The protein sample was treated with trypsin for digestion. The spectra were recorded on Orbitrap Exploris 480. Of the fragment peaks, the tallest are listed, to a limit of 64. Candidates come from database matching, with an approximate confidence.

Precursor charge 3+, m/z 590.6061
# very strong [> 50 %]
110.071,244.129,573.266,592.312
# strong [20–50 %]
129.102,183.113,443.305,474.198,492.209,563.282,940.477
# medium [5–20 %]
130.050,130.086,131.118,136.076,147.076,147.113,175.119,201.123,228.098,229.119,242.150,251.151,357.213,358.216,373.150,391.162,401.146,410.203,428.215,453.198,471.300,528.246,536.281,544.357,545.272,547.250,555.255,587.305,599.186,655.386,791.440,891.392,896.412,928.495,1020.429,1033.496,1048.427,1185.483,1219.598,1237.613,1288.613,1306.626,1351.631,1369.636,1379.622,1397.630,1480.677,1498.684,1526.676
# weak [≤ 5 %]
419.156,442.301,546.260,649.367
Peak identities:
* 147.076 = y1
* 244.129 = y2
* 229.119 = b2
* 536.281 = b5
* 649.367 = b6
* 791.440 = b8
* 928.495 = b9
* 1237.613 = b12
* 1397.630 = b13
* 1526.676 = b14
* 130.050 = y1-NH3
* 1219.598 = b12-H2O
* 1379.622 = b13-H2O
* 201.123 = a2
* 1369.636 = a13
* 1498.684 = a14
* 242.150 = int. GIA
* 110.071 = H immonium
Top candidate: EVLHGIAAHHGDC[Carbamidomethyl]EPQ
How sure: very high, 99%
PTMs: carbamidomethylation on C13
Molecular formula: C74H112N24O25S
Share of listed intensity explained: 29%
Cleavages seen: 9 of 15
Measured neutral mass: 1768.796 Da
Peptide ends: one end was not made by the enzyme